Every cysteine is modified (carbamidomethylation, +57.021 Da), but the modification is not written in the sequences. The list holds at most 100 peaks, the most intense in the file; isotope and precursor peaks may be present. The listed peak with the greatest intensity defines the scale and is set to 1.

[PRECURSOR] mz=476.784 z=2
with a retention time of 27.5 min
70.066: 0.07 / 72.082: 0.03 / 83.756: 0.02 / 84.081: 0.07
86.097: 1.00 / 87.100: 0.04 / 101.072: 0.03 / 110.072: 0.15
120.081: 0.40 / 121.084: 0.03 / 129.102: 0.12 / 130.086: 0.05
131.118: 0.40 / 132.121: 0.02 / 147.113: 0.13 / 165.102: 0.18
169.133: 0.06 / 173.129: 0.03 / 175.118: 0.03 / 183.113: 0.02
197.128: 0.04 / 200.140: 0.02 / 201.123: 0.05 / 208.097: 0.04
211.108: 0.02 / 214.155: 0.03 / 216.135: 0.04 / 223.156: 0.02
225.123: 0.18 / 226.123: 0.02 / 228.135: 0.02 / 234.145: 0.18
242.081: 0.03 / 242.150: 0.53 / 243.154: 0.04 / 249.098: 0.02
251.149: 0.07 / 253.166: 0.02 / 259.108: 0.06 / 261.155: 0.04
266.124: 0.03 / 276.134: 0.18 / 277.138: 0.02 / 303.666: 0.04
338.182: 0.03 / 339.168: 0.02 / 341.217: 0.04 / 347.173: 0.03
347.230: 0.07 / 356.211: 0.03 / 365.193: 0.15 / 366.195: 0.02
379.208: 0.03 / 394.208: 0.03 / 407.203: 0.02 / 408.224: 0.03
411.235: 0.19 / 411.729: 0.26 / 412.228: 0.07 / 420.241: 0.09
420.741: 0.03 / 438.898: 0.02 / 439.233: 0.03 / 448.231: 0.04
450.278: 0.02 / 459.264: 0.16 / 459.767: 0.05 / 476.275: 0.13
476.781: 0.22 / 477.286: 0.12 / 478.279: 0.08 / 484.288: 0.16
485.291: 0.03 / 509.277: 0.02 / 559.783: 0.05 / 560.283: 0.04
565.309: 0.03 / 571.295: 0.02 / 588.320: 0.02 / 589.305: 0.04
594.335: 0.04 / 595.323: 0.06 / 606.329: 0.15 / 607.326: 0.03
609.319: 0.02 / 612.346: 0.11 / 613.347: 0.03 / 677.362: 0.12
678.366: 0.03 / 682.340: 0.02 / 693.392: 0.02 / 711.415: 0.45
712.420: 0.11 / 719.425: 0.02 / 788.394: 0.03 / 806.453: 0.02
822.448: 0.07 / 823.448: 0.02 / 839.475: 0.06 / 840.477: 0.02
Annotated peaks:
mz,ion
147.113,y1 +K
234.145,y2 +S
347.230,y3 +I
484.288,y4 +H
612.346,y5 +Q
711.415,y6 +V
356.211,y6 2+
839.475,y7 +Q
420.241,y7 2+
242.150,b2 +LQ
341.217,b3 +V
719.425,b6 +QHI
806.453,b7 +S
129.102,y1-H2O
130.086,y1-NH3
216.135,y2-H2O
594.335,y5-H2O
595.323,y5-NH3
822.448,y7-NH3
411.235,y7-H2O 2+
411.729,y7-NH3 2+
225.123,b2-NH3
588.320,b5-H2O
589.305,b5-NH3
214.155,a2
476.781,parent 2+
173.129,internal IS-CO
183.113,internal IS-H2O
200.140,internal QV-CO
201.123,internal IS
223.156,internal HI-CO
228.135,internal QV
251.149,internal HI
266.124,internal QH
338.182,internal HIS
365.193,internal VQH
379.208,internal QHI
478.279,internal VQHI
72.082,imm V
84.081,imm K-NH3
86.097,imm L/I
101.072,imm Q
110.072,imm H
87.100,imm L/I isotope
243.154,b2 isotope
366.195,internal VQH isotope
412.228,y7-NH3 2+ isotope
420.741,y7 2+ isotope
477.286,parent 2+ isotope
485.291,y4 isotope
613.347,y5 isotope
712.420,y6 isotope
823.448,y7-NH3 isotope
840.477,y7 isotope
First choice: LQVQHISK [99%]
Modifications: none; Chemical formula: C42H73N13O12; Intensity explained: 66%; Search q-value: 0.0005; Source protein: ADP/ATP translocase (PSYICH_LOCUS1589, A0A9P0G7R3); Taxon: Psylliodes chrysocephalus; Termini: one end was not made by the enzyme; Stretches of unproven order: none

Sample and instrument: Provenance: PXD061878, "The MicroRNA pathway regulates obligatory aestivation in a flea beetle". The sample was obtained from Psylliodes chrysocephalus. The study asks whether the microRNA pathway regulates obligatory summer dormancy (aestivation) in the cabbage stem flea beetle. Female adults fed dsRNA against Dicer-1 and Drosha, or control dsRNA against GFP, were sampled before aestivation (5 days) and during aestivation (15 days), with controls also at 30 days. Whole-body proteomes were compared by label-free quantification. The sample: material: whole body, adult females (pool of 4). Proteins were proteolysed with trypsin. Mass spectrometer Q Exactive, fragmentation HCD.